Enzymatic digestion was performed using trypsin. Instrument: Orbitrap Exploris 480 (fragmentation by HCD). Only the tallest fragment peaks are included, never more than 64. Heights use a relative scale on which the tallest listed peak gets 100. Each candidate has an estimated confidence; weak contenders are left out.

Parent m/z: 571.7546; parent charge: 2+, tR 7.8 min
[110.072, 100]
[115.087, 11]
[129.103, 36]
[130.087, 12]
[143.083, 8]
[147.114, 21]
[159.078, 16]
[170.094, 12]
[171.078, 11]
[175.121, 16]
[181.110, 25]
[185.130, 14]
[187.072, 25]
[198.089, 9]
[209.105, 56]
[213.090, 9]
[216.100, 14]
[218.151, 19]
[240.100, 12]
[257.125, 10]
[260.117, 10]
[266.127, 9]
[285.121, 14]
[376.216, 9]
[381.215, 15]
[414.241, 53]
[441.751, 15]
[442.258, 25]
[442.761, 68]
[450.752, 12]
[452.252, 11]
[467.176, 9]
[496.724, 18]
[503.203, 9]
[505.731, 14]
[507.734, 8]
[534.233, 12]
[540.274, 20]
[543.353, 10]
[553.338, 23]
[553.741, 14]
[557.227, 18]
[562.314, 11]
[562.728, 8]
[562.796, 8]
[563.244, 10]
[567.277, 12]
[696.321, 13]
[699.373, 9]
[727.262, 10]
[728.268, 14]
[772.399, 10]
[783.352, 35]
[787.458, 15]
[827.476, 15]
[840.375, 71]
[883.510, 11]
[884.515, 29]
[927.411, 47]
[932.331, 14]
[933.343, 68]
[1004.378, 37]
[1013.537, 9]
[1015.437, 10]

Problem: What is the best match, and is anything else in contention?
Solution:
- GGTSGSEDAYAK	confident, 99%

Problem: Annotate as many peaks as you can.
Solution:
129.103,y1-H2O
130.087,y1-NH3
147.114,y1
198.089,b3-H2O
216.100,b3
218.151,y2
285.121,b4-H2O
381.215,y3
452.252,y4
505.731,y10-H2O++
534.233,y11-H2O++
563.244,p-NH3++
567.277,y5
696.321,y6
783.352,y7
840.375,y8
927.411,y9

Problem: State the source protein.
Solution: NGG1p interacting factor NIF3 (GFC01_16190, A0A6N7IW49, Desulfofundulus thermobenzoicus), residues 238 to 249.